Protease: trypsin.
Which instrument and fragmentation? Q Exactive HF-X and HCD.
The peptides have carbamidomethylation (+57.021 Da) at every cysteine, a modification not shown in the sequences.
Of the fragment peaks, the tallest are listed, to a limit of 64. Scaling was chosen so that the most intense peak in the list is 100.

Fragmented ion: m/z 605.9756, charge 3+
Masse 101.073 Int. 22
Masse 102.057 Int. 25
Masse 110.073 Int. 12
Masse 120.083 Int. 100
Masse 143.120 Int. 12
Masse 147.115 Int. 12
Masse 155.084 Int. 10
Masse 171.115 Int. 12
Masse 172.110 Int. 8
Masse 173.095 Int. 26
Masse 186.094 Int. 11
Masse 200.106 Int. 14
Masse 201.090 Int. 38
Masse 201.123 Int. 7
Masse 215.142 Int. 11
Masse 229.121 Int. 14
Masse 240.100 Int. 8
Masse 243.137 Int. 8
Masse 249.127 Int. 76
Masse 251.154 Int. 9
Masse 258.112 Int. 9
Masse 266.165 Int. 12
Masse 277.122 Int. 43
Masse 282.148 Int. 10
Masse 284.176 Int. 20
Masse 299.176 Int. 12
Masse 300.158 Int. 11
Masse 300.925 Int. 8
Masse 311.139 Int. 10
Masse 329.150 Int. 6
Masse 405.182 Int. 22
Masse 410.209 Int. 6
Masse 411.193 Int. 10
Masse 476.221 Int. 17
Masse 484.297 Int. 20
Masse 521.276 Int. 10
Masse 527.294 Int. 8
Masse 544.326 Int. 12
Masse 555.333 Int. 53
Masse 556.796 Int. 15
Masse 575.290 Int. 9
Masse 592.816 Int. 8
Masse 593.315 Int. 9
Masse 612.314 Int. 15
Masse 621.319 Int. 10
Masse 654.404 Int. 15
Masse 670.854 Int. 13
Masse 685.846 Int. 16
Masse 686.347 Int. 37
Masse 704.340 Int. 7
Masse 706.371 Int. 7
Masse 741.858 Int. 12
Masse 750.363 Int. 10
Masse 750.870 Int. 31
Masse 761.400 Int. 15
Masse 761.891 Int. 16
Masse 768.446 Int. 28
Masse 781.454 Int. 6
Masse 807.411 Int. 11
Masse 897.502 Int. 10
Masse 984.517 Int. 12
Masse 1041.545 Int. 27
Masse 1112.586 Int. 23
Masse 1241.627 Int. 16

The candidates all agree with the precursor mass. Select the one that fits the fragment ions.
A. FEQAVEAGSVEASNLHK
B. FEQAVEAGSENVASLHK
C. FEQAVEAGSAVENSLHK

B

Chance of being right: 0.99
Assigned peaks: {"y1": 147.115, "y2": 284.176, "y4": 484.297, "y5": 555.333, "y6": 654.404, "y7": 768.446, "y9": 984.517, "y10": 1041.545, "y10 2+": 521.276, "y11": 1112.586, "y11 2+": 556.796, "y12": 1241.627, "y12 2+": 621.319, "y13 2+": 670.854, "y14 2+": 706.371, "b2": 277.122, "b3": 405.182, "b4": 476.221, "b5": 575.290, "b6": 704.340, "y2-H2O": 266.165, "y12-H2O 2+": 612.314, "y15-H2O 2+": 761.400, "y15-NH3 2+": 761.891, "a2": 249.127, "AV-CO internal": 143.120, "AV internal": 171.115, "QA-CO internal": 172.110, "EA-CO internal": 173.095, "QA internal": 200.106, "EA internal": 201.090, "VE internal": 229.121, "EQ-H2O internal": 240.100, "LH internal": 251.154, "EQ internal": 258.112, "AVE-H2O internal": 282.148, "QAV internal": 299.176, "AVE internal": 300.158, "EQA-H2O internal": 311.139, "EQA internal": 329.150, "imm Q": 101.073, "imm E": 102.057, "imm H": 110.073, "imm F": 120.083}